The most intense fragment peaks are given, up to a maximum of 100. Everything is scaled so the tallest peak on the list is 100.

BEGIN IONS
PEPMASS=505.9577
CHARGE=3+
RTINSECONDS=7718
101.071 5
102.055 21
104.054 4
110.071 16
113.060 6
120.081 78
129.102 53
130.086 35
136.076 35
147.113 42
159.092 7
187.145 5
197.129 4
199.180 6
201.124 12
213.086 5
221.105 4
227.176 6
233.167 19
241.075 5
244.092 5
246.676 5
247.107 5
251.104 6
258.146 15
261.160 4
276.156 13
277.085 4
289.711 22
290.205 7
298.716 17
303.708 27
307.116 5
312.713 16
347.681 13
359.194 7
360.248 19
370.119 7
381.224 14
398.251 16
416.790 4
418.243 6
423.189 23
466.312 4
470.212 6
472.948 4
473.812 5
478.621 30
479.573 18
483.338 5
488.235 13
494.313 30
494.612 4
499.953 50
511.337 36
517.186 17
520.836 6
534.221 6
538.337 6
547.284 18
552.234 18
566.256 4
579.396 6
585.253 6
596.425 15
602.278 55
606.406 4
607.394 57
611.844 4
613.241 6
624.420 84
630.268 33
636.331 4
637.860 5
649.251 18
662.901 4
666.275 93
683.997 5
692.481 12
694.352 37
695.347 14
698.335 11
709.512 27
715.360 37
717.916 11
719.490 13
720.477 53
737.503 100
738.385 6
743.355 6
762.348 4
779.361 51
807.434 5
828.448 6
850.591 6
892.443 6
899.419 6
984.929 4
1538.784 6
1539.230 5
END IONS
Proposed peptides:
- QIRILLLNEM[Oxidation]EK (99%)
PTMs: oxidation on M10; Molecular formula: C66H118N18O20S; Theoretical neutral mass: 1514.8490 Da; Error: +1.5 ppm; Intensity explained: 65%; Bond coverage: 10 of 11; Source protein: Glycogen debranching enzyme (AGL, P35573); Precursor neutral mass: 1514.851 Da
Matched peaks:
ion	m/z
y1	147.113
y2	276.156
y3	423.189
y4	552.234
y5	666.275
y6	779.361
y7	892.443
y10(2+)	637.860
b3	398.251
b4	511.337
b5	624.420
b5(2+)	312.713
b6	737.503
b7	850.591
y1-H2O	129.102
y1-NH3	130.086
y2-H2O	258.146
y3-CH4SO	359.194
y4-CH4SO	488.235
y4-H2O	534.221
y5-CH4SO	602.278
y5-NH3	649.251
y6-CH4SO	715.360
y7-CH4SO	828.448
b3-NH3	381.224
b4-NH3	494.313
b5-H2O	606.406
b5-NH3	607.394
b5-H2O(2+)	303.708
b6-H2O	719.490
b6-NH3	720.477
b6-H2O(2+)	360.248
b7-H2O(2+)	416.790
b8-H2O(2+)	473.812
b9-H2O(2+)	538.337
a1	101.071
a4	483.338
a5	596.425
a6	709.512
p-H2O(3+)	499.953
internal IL-CO	199.180
internal IL	227.176
internal NE	244.092
internal EM[Oxidation]	277.085
Imm-E	102.055
Imm-M	104.054

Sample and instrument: Organism of origin: Homo sapiens. Conditions of this sample: method: Q Exactive, LC-MS/MS. Cleavage enzyme: trypsin. Spectra were acquired by HCD fragmentation.